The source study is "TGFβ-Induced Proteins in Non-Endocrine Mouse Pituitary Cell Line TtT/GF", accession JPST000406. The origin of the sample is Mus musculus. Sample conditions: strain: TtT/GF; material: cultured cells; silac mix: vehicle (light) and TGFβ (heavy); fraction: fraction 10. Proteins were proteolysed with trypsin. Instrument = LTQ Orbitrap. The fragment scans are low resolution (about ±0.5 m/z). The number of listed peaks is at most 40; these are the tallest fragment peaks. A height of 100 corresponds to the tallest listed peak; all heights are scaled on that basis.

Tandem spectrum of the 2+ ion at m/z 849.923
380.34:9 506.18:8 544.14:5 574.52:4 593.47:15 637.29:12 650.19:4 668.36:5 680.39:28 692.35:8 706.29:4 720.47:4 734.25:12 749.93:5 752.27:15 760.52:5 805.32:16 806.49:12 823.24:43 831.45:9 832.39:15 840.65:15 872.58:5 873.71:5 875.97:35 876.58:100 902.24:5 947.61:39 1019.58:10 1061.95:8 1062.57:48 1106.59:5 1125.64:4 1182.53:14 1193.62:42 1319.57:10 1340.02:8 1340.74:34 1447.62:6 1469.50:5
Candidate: MGAVFMDAPVSGGVGAAR(+6.02)
How sure: confident
Modifications: a heavy SILAC label on R18; Elemental formula: C66[13C]6H117N21O22S2; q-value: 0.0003; Organism: Mus musculus
Interpreted peaks: 380.34 [y4+] | 593.47 [y7+ +GGV] | 680.39 [y8+ +S] | 876.58 [y10+ +PV] | 947.61 [y11+ +A] | 1062.57 [y12+ +D] | 1193.62 [y13+ +M] | 1340.74 [y14+ +F] | 720.47 [y15++ +V] | 506.18 [b5+] | 637.29 [b6+ +M] | 752.27 [b7+ +D] | 823.24 [b8+ +A] | 1019.58 [b10+ +PV] | 1106.59 [b11+ +S] | 1319.57 [b14+ +GGV] | 1447.62 [b16+ +GA] | 734.25 [b7-H2O+] | 805.32 [b8-H2O+] | 902.24 [b9-H2O+] | 840.65 [parent-H2O++]